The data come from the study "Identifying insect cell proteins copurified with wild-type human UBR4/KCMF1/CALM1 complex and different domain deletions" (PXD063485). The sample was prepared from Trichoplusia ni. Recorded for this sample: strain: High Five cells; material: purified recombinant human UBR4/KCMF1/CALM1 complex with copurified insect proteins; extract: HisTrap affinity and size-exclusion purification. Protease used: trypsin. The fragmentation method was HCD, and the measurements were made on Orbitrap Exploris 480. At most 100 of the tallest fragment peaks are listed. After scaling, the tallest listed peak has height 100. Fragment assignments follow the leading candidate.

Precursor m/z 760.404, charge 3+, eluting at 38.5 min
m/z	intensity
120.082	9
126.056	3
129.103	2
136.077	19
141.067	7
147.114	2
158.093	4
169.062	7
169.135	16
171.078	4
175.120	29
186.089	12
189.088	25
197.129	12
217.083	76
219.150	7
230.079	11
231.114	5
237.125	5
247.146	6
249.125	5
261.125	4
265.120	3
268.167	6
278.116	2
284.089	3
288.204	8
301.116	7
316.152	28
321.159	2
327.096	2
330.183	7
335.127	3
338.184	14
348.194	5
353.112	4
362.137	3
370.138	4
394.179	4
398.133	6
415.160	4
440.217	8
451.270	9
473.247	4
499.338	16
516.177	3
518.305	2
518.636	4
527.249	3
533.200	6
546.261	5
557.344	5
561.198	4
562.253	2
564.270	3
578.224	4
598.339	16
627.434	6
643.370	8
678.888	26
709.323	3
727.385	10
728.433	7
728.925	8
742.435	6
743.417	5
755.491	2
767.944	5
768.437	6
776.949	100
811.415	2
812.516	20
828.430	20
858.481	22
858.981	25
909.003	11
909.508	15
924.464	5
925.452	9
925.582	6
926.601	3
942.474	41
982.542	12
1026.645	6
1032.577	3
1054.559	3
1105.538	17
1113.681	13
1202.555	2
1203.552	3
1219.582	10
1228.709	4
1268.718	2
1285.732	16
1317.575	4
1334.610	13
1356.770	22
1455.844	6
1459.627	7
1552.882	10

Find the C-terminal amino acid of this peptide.
R = arginine.

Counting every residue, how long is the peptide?
The peptide is 21 residues long.

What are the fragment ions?
776.949 = y15++; 217.083 = b2; 175.120 = y1; 316.152 = b3; 678.888 = y13++; 189.088 = a2; 858.981 = y16++ M+1; 858.481 = y16++; 1356.770 = y13; 812.516 = y7; 136.077 = imm. Y; 1285.732 = y12; 499.338 = y4; 169.135 = int(PV-CO); 909.508 = y17++ M+1; 1113.681 = y10; 197.129 = int(PV); 186.089 = int(GQ); 982.542 = y18++; 909.003 = y17++; 1552.882 = y15; 120.082 = imm. F; 643.370 = y12++; 440.217 = int(PVAGD); 330.183 = int(VFT-H2O); 219.150 = int(VF-CO); 1026.645 = y9; 627.434 = y5; 247.146 = int(VF); 268.167 = int(PVA); 1455.844 = y14; 768.437 = y15-NH3++; 348.194 = int(VFT); 767.944 = y15-H2O++; 231.114 = int(FT-H2O); 557.344 = y10++; 237.125 = int(TY-CO); 249.125 = int(FT); 546.261 = b5-H2O; 1228.709 = y11; 158.093 = y1-NH3; 261.125 = int(YP); 527.249 = int(PVAGDS); 265.120 = int(TY); 564.270 = b5; 709.323 = b6-H2O; 755.491 = y6

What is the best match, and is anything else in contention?
- SEVFTYPVAGDSTLGQKPVKR [0.99]

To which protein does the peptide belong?
Nucleolar protein 58 (LOC113501219, A0A7E5WD37), residues 424 to 444.

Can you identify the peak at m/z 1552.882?
m/z 1552.882 is labelled y15, which refers to the last 15 residues (PVAGDSTLGQKPVKR), charge 1+.